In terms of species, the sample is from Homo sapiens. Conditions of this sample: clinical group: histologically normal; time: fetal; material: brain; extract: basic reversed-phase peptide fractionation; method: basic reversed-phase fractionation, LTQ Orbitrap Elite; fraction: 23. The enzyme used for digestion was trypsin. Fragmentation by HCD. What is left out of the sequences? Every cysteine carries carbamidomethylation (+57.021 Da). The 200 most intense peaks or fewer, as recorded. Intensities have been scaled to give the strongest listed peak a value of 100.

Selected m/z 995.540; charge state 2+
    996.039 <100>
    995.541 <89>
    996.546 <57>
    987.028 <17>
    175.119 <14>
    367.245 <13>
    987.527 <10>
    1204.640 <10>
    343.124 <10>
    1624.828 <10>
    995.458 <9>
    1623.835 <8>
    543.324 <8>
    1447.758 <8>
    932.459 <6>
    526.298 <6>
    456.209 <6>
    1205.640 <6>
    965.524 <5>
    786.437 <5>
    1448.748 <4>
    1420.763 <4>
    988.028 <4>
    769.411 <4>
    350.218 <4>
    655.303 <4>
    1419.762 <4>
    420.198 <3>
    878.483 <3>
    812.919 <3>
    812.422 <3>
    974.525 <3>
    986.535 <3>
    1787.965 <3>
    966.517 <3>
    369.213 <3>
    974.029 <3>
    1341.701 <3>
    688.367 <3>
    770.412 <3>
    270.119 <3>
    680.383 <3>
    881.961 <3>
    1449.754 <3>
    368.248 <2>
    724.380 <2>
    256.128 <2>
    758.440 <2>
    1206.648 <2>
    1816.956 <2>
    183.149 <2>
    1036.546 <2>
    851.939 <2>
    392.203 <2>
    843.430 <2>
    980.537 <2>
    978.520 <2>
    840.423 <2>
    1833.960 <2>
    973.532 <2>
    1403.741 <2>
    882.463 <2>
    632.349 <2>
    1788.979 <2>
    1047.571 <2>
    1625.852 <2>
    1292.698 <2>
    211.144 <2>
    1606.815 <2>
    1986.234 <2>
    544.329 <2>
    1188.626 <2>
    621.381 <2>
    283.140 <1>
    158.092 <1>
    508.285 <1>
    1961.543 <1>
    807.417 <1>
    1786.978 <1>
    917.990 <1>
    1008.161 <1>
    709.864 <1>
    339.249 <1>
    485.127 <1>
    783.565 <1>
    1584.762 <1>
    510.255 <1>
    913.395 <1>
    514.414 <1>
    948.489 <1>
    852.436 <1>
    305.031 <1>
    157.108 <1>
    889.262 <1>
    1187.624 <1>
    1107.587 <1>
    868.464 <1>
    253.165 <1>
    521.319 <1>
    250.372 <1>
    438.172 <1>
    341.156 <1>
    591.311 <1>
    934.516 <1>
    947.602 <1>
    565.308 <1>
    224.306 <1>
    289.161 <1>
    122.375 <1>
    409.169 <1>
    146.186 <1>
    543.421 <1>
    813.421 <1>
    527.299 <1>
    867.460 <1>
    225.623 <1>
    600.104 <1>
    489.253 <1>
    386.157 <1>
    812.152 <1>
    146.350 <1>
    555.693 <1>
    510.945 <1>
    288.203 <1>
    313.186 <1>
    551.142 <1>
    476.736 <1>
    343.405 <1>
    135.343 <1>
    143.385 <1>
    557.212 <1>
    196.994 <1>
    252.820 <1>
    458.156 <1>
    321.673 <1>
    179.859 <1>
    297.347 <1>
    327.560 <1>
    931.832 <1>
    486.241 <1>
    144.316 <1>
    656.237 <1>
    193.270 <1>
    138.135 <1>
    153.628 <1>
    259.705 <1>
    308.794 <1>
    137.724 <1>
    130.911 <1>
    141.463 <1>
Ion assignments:
m/z 157.108: y1-H2O
m/z 158.092: y1-NH3
m/z 175.119: y1
m/z 183.149: a2
m/z 211.144: b2
m/z 256.128: internal ASP
m/z 283.140: internal PGQ
m/z 288.203: y2
m/z 339.249: a3
m/z 350.218: b3-NH3
m/z 367.245: b3
m/z 368.248: b3 iso1
m/z 369.213: internal PSAI
m/z 420.198: internal PGQH
m/z 521.319: b5
m/z 526.298: y5-NH3
m/z 527.299: y5-NH3 iso1
m/z 543.324: y5
m/z 544.329: y5 iso1
m/z 632.349: b6-NH3
m/z 680.383: y6
m/z 724.380: b14(2+)
m/z 758.440: a7
m/z 769.411: b7-NH3
m/z 770.412: b7-NH3 iso1
m/z 786.437: b7
m/z 807.417: b16-H2O(2+)
m/z 812.422: y16(2+)
m/z 812.919: y16(2+) iso1
m/z 813.421: y16(2+) iso2
m/z 843.430: b17-NH3(2+)
m/z 851.939: b17(2+)
m/z 852.436: b17(2+) iso1
m/z 878.483: y8
m/z 881.961: y17-NH3(2+)
m/z 882.463: y17-NH3(2+) iso1
m/z 948.489: y9-NH3
m/z 965.524: y9
m/z 986.535: precursor-H2O(2+)
m/z 987.028: precursor-NH3(2+)
m/z 987.527: precursor-NH3(2+) iso1
m/z 988.028: precursor-NH3(2+) iso2
m/z 995.541: precursor(2+)
m/z 996.039: precursor(2+) iso1
m/z 996.546: precursor(2+) iso2
m/z 1036.546: y10
m/z 1107.587: y11
m/z 1187.624: y12-NH3
m/z 1188.626: y12-NH3 iso1
m/z 1204.640: y12
m/z 1205.640: y12 iso1
m/z 1206.648: y12 iso2
m/z 1341.701: y13
m/z 1419.762: a14
m/z 1420.763: a14 iso1
m/z 1447.758: b14
m/z 1606.815: y16-NH3
m/z 1623.835: y16
m/z 1624.828: y16 iso1
Best candidate: PIRPGQHPAASPTHPSAIR
Estimated confidence: firm, 99%
Mods: none
Matched intensity: 75%
Source protein: Kinesin-1 heavy chain (KIF5B, P33176)
Species: Homo sapiens
Measured neutral mass: 1989.065 Da